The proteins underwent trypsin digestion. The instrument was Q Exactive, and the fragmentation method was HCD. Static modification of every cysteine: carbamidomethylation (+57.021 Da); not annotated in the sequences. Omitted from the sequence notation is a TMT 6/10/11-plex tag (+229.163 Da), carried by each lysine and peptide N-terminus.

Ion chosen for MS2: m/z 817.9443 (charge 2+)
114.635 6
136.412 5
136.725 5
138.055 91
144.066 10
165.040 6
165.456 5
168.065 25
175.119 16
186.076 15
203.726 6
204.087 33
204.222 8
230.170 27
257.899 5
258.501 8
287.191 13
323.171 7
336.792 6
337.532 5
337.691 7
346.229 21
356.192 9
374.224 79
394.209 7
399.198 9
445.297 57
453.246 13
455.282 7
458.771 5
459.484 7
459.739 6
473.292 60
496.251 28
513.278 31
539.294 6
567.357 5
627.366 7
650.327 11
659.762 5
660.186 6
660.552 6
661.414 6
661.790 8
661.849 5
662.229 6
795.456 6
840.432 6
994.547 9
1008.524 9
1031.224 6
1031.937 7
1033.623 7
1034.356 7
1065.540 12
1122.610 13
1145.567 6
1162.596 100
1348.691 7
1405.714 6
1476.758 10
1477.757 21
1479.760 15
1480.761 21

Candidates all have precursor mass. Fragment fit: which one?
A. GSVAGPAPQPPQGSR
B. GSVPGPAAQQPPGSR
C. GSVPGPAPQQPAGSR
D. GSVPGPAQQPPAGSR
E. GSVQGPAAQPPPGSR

(B)
Totals of matched b and y ions: 7 for A, 14 for B, 11 for C, 11 for D and 8 for E.

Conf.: 0.99
Interpreted peaks:
- y1, 175.119
- intact tag, 230.170
- b1, 287.191
- int. QPP, 323.171
- a2, 346.229
- b2, 374.224
- int. PGPAA, 394.209
- y4-NH3, 399.198
- a3, 445.297
- b3-H2O, 455.282
- b3, 473.292
- y5-NH3, 496.251
- y5, 513.278
- b5, 627.366
- b7, 795.456
- y8, 840.432
- b9, 994.547
- y10, 1008.524
- y11, 1065.540
- b10, 1122.610
- y12-NH3, 1145.567
- y12, 1162.596
- y14, 1348.691